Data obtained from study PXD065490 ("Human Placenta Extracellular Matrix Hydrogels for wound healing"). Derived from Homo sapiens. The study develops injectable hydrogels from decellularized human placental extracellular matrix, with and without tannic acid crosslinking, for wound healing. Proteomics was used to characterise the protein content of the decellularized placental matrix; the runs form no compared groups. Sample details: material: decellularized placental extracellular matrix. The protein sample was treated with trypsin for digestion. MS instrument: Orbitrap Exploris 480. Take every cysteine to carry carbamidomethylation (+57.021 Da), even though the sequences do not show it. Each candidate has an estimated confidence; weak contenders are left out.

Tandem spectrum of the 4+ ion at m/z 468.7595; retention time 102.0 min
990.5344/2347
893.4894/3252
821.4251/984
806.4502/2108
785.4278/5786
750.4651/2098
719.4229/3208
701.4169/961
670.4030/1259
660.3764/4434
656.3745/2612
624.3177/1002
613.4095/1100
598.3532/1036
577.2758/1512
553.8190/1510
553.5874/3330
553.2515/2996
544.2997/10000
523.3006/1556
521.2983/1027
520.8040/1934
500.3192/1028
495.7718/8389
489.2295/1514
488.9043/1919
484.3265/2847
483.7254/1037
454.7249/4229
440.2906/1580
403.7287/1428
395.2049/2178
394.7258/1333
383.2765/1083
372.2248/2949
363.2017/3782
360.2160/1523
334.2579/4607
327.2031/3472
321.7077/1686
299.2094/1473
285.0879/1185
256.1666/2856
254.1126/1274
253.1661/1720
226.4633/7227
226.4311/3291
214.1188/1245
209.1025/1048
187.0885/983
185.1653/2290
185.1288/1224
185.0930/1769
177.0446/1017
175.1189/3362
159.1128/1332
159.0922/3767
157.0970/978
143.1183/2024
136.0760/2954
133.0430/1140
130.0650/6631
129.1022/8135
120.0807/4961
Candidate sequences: {"LRITWDPPSSPVKGYR": 0.99}
Modifications: none | Bonds covered: 11 of 15 | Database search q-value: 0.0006 | Precursor neutral mass: 1871.009 Da | Residues the ladder does not order: L1-I3, P11-V12, G14-Y15
Marked peaks:
990.5344/2347 [y9]
893.4894/3252 [y8]
821.4251/984 [unassigned]
806.4502/2108 [y7]
785.4278/5786 [b6]
750.4651/2098 [unassigned]
719.4229/3208 [y6]
701.4169/961 [unassigned]
670.4030/1259 [b5]
660.3764/4434 [unassigned]
656.3745/2612 [unassigned]
624.3177/1002 [unassigned]
613.4095/1100 [unassigned]
598.3532/1036 [unassigned]
577.2758/1512 [unassigned]
553.8190/1510 [unassigned]
553.5874/3330 [unassigned]
553.2515/2996 [unassigned]
544.2997/10000 [y10²⁺]
523.3006/1556 [y4]
521.2983/1027 [unassigned]
520.8040/1934 [unassigned]
500.3192/1028 [unassigned]
495.7718/8389 [y9²⁺]
489.2295/1514 [unassigned]
488.9043/1919 [unassigned]
484.3265/2847 [b4]
483.7254/1037 [unassigned]
454.7249/4229 [unassigned]
440.2906/1580 [unassigned]
403.7287/1428 [y7²⁺]
395.2049/2178 [y3]
394.7258/1333 [y7-H2O²⁺]
383.2765/1083 [b3]
372.2248/2949 [unassigned]
363.2017/3782 [y10³⁺]
360.2160/1523 [y6²⁺]
334.2579/4607 [unassigned]
327.2031/3472 [unassigned]
321.7077/1686 [unassigned]
299.2094/1473 [unassigned]
285.0879/1185 [unassigned]
256.1666/2856 [unassigned]
254.1126/1274 [unassigned]
253.1661/1720 [b2-NH3]
226.4633/7227 [unassigned]
226.4311/3291 [unassigned]
214.1188/1245 [unassigned]
209.1025/1048 [unassigned]
187.0885/983 [unassigned]
185.1653/2290 [unassigned]
185.1288/1224 [unassigned]
185.0930/1769 [unassigned]
177.0446/1017 [unassigned]
175.1189/3362 [y1]
159.1128/1332 [unassigned]
159.0922/3767 [imm W]
157.0970/978 [unassigned]
143.1183/2024 [unassigned]
136.0760/2954 [imm Y]
133.0430/1140 [unassigned]
130.0650/6631 [unassigned]
129.1022/8135 [unassigned]
120.0807/4961 [unassigned]
Apparently also in the isolation window: LAAAILGGVDQIHIKPGAK, 4+, precursor 468.78. Ions: b2 185.13, b3 256.17, b4 327.20, y4 372.22, y5 500.32, y7 750.47